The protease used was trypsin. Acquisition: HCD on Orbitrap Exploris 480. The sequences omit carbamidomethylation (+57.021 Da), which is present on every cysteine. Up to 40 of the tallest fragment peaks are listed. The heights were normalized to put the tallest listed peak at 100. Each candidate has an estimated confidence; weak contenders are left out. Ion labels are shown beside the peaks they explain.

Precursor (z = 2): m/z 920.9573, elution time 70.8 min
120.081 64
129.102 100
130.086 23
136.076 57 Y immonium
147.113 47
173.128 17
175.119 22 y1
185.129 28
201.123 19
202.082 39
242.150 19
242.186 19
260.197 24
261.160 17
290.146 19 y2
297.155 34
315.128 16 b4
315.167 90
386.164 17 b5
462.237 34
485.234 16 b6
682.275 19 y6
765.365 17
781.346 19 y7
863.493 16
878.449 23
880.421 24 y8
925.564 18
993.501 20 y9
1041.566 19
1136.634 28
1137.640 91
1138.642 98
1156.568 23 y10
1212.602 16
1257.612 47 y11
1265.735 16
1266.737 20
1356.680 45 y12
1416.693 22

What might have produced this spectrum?
1) AGADAVVTYLVVGYGDDR | secure, 99%

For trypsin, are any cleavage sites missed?
No, none.